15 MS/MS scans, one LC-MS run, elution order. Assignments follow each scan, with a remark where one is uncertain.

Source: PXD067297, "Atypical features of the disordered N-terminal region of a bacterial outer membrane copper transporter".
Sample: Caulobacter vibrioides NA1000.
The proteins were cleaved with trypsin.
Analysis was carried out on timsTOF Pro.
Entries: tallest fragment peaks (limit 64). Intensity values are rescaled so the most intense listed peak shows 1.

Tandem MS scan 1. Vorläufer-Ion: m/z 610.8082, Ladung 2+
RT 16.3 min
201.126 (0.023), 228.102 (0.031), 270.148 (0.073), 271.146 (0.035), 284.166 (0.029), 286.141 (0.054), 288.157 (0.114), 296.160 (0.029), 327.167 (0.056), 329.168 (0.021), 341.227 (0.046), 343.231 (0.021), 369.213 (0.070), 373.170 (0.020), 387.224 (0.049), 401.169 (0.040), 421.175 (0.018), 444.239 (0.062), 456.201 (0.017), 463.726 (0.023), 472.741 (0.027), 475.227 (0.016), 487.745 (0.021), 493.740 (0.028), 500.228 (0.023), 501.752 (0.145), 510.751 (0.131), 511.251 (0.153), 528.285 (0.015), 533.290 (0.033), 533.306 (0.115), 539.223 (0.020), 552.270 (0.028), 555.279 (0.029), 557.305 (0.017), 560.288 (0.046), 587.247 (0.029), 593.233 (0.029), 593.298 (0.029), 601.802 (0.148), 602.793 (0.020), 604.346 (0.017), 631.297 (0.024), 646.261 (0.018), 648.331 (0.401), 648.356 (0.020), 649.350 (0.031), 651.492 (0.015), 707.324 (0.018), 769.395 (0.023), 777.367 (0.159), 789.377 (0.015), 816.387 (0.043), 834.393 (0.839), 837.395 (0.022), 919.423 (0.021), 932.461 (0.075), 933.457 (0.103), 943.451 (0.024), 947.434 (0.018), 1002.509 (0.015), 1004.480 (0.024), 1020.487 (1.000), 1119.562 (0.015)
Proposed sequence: TVSVGEN[Deamidated]GTTVR, secure, 99%
Bond coverage: 8 of 11 | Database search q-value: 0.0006
Peak assignments:
533.306 y5+
648.331 y6+ +N[Deamidated]
777.367 y7+ +E
834.393 y8+ +G
933.457 y9+ +V
1020.487 y10+ +S
510.751 y10++
1119.562 y11+ +V
560.288 y11++
201.126 b2+ +TV
288.157 b3+ +S
387.224 b4+ +V
444.239 b5+ +G
947.434 b10+
631.297 y6-NH3+
816.387 y8-H2O+
501.752 y10-H2O++
270.148 b3-H2O+
369.213 b4-H2O+
555.279 b6-H2O+
601.802 precursor-H2O++
286.141 internal VGE
373.170 internal SVGE
401.169 internal VGEN[Deamidated]
511.251 y10++ isotope

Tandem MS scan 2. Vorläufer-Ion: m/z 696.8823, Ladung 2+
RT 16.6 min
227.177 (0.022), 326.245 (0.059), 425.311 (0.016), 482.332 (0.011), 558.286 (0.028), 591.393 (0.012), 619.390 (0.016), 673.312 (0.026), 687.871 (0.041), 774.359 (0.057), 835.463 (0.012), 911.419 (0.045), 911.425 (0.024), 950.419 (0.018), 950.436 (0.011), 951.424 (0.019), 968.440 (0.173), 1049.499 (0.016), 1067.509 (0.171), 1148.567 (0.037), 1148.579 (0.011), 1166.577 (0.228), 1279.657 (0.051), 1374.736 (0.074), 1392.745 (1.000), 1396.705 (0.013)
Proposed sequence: IIVVGHTDT[Dehydrated]SGSPK, outside chance, 35%; or IIVVGHTDTS[Dehydrated]GSPK, outside chance, 25%; or IIVVGHTDTSGS[Dehydrated]PK, outside chance, 25%
Peak assignments for the first candidate:
558.286 y6+
673.312 y7+ +D
774.359 y8+ +T
911.419 y9+ +H
968.440 y10+ +G
1067.509 y11+ +V
1166.577 y12+ +V
1279.657 y13+ +I
227.177 b2+ +II
326.245 b3+ +V
425.311 b4+ +V
482.332 b5+ +G
619.390 b6+ +H
835.463 b8+ +TD
950.436 y10-H2O+
1049.499 y11-H2O+
1148.567 y12-H2O+
591.393 a6+
687.871 precursor-H2O++
1392.745 precursor+

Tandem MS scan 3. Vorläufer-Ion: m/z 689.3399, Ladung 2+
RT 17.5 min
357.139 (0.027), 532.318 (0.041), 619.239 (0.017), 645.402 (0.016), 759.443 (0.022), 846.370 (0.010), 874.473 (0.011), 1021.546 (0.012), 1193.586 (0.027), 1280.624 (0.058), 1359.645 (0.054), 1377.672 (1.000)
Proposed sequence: PSGDFDNLGATKR, secure, 99%
Bond coverage: 7 of 12 | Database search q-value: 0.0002
Peak assignments:
532.318 y5+
645.402 y6+ +L
759.443 y7+ +N
874.473 y8+ +D
1021.546 y9+ +F
1193.586 y11+ +GD
1280.624 y12+ +S
357.139 b4+
619.239 b6+ +FD
846.370 b8+ +NL
1377.672 precursor+

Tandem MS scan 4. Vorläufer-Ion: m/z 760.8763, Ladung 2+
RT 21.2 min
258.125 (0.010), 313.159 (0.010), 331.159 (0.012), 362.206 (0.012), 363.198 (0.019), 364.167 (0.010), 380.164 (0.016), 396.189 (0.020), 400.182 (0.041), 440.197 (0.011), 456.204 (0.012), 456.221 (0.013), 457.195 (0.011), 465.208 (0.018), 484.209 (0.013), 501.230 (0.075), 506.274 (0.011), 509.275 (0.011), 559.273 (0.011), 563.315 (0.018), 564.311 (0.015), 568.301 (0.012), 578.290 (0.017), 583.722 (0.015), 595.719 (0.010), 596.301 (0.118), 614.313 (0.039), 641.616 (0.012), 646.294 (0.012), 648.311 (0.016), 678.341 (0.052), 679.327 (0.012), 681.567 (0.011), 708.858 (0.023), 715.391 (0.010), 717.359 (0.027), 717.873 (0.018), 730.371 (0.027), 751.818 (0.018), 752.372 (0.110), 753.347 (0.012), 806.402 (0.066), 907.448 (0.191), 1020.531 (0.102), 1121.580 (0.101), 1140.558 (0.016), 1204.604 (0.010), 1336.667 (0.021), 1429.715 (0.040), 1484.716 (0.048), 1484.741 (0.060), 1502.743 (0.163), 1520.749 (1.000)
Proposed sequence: SPNTTITQN[Deamidated]SLTSR, secure, 98%
Bond coverage: 9 of 13 | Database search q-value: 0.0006
Peak assignments:
363.198 y3+ +TSR
563.315 y5+ +SL
678.341 y6+ +N[Deamidated]
806.402 y7+ +Q
907.448 y8+ +T
1020.531 y9+ +I
1121.580 y10+ +T
1336.667 y12+ +NT
717.359 y13++ +P
400.182 b4+
501.230 b5+ +T
614.313 b6+ +I
1204.604 y11-H2O+
708.858 y13-NH3++
484.209 b5-NH3+
596.301 b6-H2O+
1140.558 b11-H2O+
752.372 precursor-NH3++
1520.749 precursor+

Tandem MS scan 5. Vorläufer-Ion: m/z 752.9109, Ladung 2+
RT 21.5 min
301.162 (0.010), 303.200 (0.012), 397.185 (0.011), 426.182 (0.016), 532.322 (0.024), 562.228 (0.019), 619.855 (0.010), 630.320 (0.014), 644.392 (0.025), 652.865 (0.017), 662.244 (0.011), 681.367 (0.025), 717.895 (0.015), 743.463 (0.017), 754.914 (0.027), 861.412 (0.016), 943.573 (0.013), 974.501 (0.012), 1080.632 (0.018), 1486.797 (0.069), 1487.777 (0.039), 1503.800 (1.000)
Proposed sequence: AESHHTVVLIDGVK, probable, 90%
Bond coverage: 8 of 13 | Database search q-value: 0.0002
Peak assignments:
303.200 y3+ +GVK
644.392 y6+ +LID
743.463 y7+ +V
943.573 y9+ +TV
1080.632 y10+ +H
652.865 y12++ +SH
562.228 b5+
861.412 b8+ +TVV
974.501 b9+ +L
630.320 b12++ +IDG

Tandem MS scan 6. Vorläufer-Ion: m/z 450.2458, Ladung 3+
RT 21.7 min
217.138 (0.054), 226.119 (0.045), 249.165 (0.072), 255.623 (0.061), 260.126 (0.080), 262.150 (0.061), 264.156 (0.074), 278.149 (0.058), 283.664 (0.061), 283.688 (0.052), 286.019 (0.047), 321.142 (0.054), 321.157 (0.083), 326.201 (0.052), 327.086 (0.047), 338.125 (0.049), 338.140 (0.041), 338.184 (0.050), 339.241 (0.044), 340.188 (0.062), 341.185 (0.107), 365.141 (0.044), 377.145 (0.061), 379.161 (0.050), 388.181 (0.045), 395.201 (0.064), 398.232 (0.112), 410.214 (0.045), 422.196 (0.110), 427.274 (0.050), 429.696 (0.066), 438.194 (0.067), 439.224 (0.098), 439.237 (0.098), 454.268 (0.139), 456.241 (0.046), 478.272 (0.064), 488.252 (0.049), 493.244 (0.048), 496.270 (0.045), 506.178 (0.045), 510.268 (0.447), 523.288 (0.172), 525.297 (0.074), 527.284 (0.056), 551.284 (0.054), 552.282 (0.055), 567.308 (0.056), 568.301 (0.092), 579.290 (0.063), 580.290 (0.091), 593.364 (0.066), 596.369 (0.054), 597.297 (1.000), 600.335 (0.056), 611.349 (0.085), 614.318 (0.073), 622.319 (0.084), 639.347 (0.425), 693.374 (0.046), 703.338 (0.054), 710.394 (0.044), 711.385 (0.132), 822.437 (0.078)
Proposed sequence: PKDLANLSATYR, secure, 99%
Bond coverage: 8 of 11 | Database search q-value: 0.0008
Peak assignments:
338.184 y2+ +YR
439.224 y3+ +T
510.268 y4+ +A
597.297 y5+ +S
710.394 y6+ +L
341.185 b3+ +PKD
454.268 b4+ +L
525.297 b5+ +A
639.347 b6+ +N
321.157 y2-NH3+
422.196 y3-NH3+
493.244 y4-NH3+
579.290 y5-H2O+
496.270 y9-NH3++
622.319 b6-NH3+
822.437 b8-NH3+
611.349 a6+
260.126 internal SAT

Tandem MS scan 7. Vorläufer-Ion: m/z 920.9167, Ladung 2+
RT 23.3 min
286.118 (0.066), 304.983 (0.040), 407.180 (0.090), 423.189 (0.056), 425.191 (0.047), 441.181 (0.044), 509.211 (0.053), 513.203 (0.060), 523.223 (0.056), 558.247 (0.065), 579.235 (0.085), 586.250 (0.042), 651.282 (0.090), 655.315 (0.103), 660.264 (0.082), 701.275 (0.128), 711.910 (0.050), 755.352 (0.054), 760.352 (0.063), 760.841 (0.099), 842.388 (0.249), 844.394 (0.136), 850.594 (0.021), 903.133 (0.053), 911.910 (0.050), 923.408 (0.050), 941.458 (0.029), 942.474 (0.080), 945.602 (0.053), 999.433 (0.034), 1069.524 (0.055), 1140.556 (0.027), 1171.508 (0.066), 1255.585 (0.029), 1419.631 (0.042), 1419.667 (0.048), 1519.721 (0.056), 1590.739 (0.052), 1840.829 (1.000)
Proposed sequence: SYATYDAQVSTGYETGK, secure, 99%
Bond coverage: 9 of 16 | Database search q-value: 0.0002
Peak assignments:
755.352 y7+
842.388 y8+ +S
941.458 y9+ +V
1069.524 y10+ +Q
1140.556 y11+ +A
1255.585 y12+ +D
1519.721 y14+ +TY
760.352 y14++
1590.739 y15+ +A
423.189 b4+
586.250 b5+ +Y
701.275 b6+ +D
999.433 b9+ +AQV
911.910 precursor-H2O++
1840.829 precursor+

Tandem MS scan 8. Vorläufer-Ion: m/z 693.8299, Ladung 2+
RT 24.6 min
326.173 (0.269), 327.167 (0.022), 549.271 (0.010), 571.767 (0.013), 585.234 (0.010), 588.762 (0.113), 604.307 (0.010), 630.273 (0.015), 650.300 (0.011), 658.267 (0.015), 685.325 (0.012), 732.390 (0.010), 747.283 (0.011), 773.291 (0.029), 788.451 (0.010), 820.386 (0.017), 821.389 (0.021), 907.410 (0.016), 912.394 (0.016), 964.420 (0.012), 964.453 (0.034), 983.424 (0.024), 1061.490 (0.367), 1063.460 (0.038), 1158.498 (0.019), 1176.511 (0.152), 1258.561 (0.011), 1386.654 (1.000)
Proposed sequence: PIDPGSSEEAWAK, secure, 99%
Bond coverage: 8 of 12 | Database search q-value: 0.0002
Peak assignments:
604.307 y5+
820.386 y7+ +SE
907.410 y8+ +S
964.453 y9+ +G
1061.490 y10+ +P
1176.511 y11+ +D
588.762 y11++
326.173 b3+ +PID
912.394 b9+
983.424 b10+ +A
1158.498 y11-H2O+
549.271 b6-H2O+
685.325 precursor-NH3++
1386.654 precursor+

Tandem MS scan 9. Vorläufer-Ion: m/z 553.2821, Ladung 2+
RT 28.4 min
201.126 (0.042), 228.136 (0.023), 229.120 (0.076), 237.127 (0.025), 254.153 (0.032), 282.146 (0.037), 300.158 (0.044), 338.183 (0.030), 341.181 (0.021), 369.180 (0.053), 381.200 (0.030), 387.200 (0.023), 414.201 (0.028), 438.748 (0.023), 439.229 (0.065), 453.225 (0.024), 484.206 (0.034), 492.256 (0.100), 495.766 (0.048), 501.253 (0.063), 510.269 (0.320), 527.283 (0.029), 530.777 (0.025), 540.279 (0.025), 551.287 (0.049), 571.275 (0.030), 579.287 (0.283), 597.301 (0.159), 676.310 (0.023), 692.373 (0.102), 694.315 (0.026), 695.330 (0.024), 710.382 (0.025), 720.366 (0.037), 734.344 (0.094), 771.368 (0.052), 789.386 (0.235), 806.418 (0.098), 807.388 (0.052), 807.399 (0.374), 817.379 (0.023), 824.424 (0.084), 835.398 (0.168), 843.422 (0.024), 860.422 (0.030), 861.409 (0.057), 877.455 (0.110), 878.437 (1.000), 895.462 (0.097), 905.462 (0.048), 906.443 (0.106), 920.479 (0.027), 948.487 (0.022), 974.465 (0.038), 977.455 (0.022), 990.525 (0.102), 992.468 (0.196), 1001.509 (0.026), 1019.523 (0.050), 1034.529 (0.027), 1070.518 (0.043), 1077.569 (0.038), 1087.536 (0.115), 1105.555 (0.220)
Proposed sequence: DLANLS[Dehydrated]ATYR, probable, 85%
Bond coverage: 8 of 9 | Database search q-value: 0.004
Peak assignments:
338.183 y2+ +YR
439.229 y3+ +T
510.269 y4+ +A
579.287 y5+ +S[Dehydrated]
692.373 y6+ +L
806.418 y7+ +N
877.455 y8+ +A
990.525 y9+ +L
495.766 y9++
229.120 b2+ +DL
300.158 b3+ +A
414.201 b4+ +N
527.283 b5+ +L
492.256 y4-H2O+
789.386 y7-NH3+
860.422 y8-NH3+
282.146 b3-H2O+
201.126 a2+

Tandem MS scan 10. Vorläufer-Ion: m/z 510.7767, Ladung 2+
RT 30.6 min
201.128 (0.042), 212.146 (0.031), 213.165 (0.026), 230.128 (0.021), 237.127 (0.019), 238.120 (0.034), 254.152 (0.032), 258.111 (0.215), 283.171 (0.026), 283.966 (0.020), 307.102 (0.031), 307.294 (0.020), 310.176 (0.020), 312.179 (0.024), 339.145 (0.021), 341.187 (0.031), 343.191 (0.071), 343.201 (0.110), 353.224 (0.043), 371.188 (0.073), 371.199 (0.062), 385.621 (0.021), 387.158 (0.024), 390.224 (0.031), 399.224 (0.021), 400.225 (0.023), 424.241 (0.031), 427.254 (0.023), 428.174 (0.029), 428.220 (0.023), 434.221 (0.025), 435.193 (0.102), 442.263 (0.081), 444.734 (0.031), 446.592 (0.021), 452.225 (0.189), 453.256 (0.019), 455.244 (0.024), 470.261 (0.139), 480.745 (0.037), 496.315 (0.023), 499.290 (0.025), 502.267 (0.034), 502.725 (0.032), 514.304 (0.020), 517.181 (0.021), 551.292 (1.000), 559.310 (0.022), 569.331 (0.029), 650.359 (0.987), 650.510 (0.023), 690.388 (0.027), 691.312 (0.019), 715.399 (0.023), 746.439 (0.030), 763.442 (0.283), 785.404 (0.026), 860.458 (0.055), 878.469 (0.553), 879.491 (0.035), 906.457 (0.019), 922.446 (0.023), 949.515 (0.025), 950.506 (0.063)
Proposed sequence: AADLVVW[Trp->Kynurenin]SR, probable, 85%
Bond coverage: 6 of 8 | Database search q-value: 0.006
Peak assignments:
452.225 y3+ +W[Trp->Kynurenin]SR
551.292 y4+ +V
650.359 y5+ +V
763.442 y6+ +L
878.469 y7+ +D
949.515 y8+ +A
258.111 b3+ +AAD
371.188 b4+ +L
470.261 b5+ +V
569.331 b6+ +V
434.221 y3-H2O+
435.193 y3-NH3+
860.458 y7-H2O+
442.263 a5+
502.267 precursor-NH3++
399.224 internal ADLV
427.254 internal DLVV

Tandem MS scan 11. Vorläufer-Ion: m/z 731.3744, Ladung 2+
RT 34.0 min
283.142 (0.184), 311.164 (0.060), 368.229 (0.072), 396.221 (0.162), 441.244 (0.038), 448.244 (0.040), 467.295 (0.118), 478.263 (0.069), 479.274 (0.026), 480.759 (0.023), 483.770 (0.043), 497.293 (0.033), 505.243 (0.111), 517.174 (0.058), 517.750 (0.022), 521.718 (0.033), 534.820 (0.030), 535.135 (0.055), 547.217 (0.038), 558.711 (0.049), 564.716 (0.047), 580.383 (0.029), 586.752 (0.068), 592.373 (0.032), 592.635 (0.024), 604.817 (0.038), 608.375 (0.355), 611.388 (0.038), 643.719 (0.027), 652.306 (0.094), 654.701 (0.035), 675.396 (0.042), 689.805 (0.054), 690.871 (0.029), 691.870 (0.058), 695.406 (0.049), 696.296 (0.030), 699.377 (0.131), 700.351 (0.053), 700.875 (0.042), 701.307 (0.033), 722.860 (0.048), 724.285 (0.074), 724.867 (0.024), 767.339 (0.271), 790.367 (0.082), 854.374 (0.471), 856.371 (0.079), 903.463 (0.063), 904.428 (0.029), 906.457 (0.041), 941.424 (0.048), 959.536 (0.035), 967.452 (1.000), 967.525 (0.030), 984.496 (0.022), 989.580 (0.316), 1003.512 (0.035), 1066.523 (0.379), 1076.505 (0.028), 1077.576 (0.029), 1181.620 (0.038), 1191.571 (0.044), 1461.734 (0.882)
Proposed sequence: PANLVISDFNM[Oxidation]PK, secure, 99%
Bond coverage: 7 of 12 | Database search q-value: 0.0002
Peak assignments:
505.243 y4+
652.306 y5+ +F
767.339 y6+ +D
854.374 y7+ +S
967.452 y8+ +I
1066.523 y9+ +V
283.142 b3+ +PAN
396.221 b4+ +L
608.375 b6+ +VI
695.406 b7+ +S
441.244 y4-CH4SO+
790.367 y7-CH4SO+
478.263 b5-NH3+
368.229 a4+
580.383 a6+
699.377 precursor-CH4SO++
722.860 precursor-NH3++
1461.734 precursor+

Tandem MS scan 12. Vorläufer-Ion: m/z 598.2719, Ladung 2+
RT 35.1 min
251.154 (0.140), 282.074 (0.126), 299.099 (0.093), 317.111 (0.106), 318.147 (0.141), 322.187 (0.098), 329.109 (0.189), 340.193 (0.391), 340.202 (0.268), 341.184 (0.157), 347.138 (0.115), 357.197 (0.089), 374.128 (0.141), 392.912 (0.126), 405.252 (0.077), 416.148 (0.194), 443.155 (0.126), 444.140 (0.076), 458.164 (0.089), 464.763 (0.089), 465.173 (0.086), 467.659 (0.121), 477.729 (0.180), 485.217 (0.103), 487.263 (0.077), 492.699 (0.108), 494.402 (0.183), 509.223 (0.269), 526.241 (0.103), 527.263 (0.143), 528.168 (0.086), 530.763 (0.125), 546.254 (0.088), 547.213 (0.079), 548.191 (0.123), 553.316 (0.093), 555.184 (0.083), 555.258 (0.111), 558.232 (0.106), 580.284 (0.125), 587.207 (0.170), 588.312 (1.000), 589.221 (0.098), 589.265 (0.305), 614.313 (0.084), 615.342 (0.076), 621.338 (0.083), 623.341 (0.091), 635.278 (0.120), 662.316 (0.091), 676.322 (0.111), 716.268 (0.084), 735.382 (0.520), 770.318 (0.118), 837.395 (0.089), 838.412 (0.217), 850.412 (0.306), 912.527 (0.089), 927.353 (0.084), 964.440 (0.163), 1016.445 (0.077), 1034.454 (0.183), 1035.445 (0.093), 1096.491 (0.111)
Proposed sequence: SGSNDFTFALH, secure, 99%
Bond coverage: 7 of 10 | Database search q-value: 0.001
Peak assignments:
340.202 y3+ +ALH
487.263 y4+ +F
588.312 y5+ +T
735.382 y6+ +F
850.412 y7+ +D
964.440 y8+ +N
526.241 y9++ +S
322.187 y3-H2O+
1034.454 y9-NH3+
546.254 y10-NH3++
329.109 b4-NH3+
443.155 b5-H2O+
444.140 b5-NH3+
589.265 precursor-H2O++
299.099 internal SND-H2O
317.111 internal SND
374.128 internal GSND

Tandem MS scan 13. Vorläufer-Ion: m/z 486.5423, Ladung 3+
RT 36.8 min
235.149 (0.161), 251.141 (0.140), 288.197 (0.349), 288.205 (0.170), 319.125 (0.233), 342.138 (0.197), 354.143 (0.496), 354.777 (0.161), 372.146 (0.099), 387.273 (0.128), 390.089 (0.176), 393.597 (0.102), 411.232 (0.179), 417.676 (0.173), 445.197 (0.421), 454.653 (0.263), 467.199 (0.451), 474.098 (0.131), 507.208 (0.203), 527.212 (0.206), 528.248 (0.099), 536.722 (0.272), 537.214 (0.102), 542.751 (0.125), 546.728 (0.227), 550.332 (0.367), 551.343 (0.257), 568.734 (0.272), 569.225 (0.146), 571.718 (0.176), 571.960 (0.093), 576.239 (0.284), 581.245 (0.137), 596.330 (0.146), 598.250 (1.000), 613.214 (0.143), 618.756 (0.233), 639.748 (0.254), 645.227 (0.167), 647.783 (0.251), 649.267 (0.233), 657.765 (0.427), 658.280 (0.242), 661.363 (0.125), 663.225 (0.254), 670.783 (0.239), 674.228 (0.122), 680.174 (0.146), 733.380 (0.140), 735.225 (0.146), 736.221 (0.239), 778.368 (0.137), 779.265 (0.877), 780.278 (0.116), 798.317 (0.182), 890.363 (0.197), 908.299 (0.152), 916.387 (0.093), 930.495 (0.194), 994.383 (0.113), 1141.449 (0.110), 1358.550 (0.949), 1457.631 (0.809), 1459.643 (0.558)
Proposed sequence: VYFDTDEYVIR and a calcium ion in place of two protons (+37.947 Da), position not fixed by the fragments, probable, 90%
Peak assignments:
288.205 y2+ +IR
387.273 y3+ +V
550.332 y4+ +Y
467.199 y7++ +TD[Cation:Ca]E
598.250 y9++ +FD
1358.550 y10+ +Y
779.265 b6+
908.299 b7+ +E
661.363 y5-H2O+
916.387 y7-NH3+
670.783 y10-H2O++
235.149 a2+
1457.631 precursor+
527.212 internal YFDT

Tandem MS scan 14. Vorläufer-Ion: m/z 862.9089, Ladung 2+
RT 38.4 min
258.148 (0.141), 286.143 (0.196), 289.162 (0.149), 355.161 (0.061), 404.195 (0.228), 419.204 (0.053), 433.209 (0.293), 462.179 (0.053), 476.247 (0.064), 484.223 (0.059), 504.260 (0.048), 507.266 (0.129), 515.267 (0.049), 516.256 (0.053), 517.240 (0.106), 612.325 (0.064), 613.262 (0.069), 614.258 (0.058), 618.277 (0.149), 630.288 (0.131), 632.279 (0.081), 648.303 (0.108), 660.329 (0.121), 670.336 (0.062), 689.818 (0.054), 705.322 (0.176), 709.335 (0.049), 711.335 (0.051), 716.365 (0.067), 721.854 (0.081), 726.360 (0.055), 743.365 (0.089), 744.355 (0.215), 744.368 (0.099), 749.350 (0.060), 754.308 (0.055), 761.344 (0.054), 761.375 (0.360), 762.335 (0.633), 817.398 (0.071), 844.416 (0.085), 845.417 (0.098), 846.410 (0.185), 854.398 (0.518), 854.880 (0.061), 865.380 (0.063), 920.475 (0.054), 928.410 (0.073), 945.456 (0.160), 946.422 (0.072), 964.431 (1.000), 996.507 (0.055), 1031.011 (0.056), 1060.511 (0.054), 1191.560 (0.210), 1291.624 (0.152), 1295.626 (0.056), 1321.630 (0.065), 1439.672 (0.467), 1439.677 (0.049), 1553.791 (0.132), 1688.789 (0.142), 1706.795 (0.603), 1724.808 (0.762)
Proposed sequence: DGLFTNLTTGSDVN[Deamidated]NR, probable, 95%; or DGLFTNLTTGSDVNN[Deamidated]R, outside chance, 5%
Bond coverage: 10 of 15 | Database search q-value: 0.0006
Peak assignments for the first candidate:
289.162 y2+ +NR
404.195 y3+ +N[Deamidated]
618.277 y5+ +DV
705.322 y6+ +S
762.335 y7+ +G
964.431 y9+ +TT
1191.560 y11+ +NL
1439.677 y13+ +FT
286.143 b3+ +DGL
433.209 b4+ +F
648.303 b6+ +TN
761.375 b7+ +L
1321.630 b13+
946.422 y9-H2O+
1060.511 y10-NH3+
711.335 y13-H2O++
630.288 b6-H2O+
743.365 b7-H2O+
744.355 b7-NH3+
844.416 b8-H2O+
845.417 b8-NH3+
945.456 b9-H2O+
258.148 a3+
854.398 precursor-NH3++
1724.808 precursor+

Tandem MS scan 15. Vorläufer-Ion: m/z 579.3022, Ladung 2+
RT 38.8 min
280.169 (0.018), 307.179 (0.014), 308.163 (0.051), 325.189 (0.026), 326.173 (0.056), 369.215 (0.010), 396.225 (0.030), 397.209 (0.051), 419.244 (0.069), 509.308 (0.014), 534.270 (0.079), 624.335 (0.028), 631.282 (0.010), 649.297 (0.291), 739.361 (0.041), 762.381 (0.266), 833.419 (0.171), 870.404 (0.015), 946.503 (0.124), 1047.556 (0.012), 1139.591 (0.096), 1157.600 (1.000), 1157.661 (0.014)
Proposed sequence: QT[Dehydrated]LALDDMLR, favoured, 75%
Peak assignments:
419.244 y3+ +MLR
534.270 y4+ +D
649.297 y5+ +D
762.381 y6+ +L
833.419 y7+ +A
946.503 y8+ +L
325.189 b3+ +QT[Dehydrated]L
396.225 b4+ +A
509.308 b5+ +L
624.335 b6+ +D
739.361 b7+ +D
870.404 b8+ +M
631.282 y5-H2O+
307.179 b3-H2O+
308.163 b3-NH3+
1157.600 precursor+